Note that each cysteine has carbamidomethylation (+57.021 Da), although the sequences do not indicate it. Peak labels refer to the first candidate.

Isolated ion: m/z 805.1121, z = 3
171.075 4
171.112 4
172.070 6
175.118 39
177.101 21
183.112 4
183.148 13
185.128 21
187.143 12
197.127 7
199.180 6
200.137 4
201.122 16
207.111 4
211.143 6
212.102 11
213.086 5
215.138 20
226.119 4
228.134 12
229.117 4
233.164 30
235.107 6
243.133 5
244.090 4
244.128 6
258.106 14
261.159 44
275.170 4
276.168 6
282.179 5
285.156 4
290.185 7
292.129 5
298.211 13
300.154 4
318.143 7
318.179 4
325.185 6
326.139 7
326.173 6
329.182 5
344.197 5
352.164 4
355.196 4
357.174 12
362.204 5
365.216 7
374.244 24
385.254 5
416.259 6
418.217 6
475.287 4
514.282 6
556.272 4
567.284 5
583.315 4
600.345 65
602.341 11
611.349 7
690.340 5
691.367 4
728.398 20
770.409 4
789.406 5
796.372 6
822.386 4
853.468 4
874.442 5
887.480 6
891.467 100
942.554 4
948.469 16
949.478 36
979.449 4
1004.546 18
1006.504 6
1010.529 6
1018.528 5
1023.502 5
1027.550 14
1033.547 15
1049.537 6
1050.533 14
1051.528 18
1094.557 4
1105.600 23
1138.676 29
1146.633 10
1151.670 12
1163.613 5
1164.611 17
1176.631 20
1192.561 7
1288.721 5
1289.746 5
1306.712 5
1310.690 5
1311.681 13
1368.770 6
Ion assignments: 175.12 (y1), 233.16 (a2), 261.16 (b2), 282.18 (internal PLA), 325.19 (internal NPL), 329.18 (internal LTN), 355.20 (internal PSAV), 374.24 (b3), 416.26 (y4), 583.32 (y6-17), 600.35 (y6), 728.40 (y7), 874.44 (y8-17), 891.47 (y8), 1004.55 (y9), 1010.53 (b9-17), 1027.55 (b9), 1105.60 (y10), 1176.63 (y11), 1368.77 (y13-18)
Sequences that fit: {"FLLLTNPNNPLATIYQPSAVAR": 0.99}
Mods: none
Elemental formula: C111H177N29O31
Error: -0.9 ppm
Intensity explained: 40%
Bond coverage: 11 of 21
Protein match: Aminotransferase class I/classII large domain-containing protein (PTTT1_LOCUS3569, A0A8J9SN13)
Organism: Phaeodactylum tricornutum
Precursor neutral mass: 2412.314 Da
Stretches of unproven order: F1-L2, L4-N9, P10-L11, P17-S18, A19-A21

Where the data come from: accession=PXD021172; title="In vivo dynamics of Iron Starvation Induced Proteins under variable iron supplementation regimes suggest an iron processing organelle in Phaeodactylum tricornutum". Taxonomy: Phaeodactylum tricornutum. Recorded for this sample: material: cells. The digest was prepared with trypsin. MS used: Q Exactive Plus.